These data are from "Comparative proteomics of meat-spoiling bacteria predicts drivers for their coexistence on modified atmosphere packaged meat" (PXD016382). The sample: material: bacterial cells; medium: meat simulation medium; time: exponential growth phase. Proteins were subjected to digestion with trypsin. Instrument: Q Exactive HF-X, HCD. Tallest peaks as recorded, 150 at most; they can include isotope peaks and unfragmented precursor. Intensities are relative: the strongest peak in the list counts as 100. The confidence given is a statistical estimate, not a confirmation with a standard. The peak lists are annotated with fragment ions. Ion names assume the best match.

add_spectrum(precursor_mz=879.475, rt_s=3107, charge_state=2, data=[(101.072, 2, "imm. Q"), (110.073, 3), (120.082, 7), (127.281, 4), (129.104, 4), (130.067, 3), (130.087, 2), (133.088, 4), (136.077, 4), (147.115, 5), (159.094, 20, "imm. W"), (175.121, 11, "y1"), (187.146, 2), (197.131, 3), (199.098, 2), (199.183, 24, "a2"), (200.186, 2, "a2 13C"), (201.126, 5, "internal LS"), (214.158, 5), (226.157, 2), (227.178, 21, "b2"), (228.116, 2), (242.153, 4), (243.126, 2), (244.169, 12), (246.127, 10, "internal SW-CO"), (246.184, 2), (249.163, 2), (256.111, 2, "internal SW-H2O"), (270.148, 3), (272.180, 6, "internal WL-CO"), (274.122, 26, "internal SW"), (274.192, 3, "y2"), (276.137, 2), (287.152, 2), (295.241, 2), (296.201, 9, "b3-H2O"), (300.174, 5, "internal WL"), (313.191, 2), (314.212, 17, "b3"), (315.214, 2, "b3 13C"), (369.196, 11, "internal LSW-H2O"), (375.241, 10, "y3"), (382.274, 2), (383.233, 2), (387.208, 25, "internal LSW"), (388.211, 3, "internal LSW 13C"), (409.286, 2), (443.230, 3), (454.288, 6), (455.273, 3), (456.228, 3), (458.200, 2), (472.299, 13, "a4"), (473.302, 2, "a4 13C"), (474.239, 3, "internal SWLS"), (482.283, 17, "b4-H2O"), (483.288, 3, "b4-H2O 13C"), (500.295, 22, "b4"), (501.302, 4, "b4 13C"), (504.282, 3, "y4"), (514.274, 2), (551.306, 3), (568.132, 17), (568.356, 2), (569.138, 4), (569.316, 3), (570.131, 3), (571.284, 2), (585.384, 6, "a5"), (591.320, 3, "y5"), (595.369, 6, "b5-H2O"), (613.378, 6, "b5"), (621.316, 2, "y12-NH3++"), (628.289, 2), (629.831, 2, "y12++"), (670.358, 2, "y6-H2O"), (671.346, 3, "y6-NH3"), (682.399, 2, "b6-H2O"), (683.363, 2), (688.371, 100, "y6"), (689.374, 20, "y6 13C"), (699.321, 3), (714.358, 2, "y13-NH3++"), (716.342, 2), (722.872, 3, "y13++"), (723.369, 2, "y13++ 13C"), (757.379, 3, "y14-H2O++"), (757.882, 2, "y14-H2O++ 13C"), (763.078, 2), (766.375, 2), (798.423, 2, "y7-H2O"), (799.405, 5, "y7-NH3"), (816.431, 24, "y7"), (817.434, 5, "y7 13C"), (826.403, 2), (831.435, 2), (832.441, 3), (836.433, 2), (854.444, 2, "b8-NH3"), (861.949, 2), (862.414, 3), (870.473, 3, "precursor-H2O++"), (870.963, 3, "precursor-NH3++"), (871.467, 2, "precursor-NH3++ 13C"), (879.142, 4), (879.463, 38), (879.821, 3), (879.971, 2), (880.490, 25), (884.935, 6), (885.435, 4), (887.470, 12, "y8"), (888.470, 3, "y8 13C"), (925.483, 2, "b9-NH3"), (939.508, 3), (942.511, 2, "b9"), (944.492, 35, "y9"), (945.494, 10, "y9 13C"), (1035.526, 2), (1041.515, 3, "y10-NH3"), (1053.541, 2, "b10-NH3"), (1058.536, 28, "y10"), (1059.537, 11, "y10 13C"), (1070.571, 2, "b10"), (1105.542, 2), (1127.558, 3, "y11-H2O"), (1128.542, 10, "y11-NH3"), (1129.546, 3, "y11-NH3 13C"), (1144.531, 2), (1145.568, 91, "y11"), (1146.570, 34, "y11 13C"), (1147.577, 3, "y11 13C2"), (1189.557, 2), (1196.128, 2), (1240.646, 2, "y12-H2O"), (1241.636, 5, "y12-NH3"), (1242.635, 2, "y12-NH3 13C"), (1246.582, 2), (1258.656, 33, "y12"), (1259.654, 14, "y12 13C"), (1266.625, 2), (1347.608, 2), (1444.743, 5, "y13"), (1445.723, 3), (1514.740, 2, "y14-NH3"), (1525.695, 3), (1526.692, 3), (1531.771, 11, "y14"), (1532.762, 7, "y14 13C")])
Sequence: ILSWLSNGAQPSETVR
Estimated probability: 99%
Modified residues: none; Molecular formula: C77H124N22O25; Calculated monoisotopic mass: 1756.9108 Da; Share of listed intensity explained: 75%; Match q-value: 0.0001; Neutral mass: 1756.935 Da; Order taken from the database: none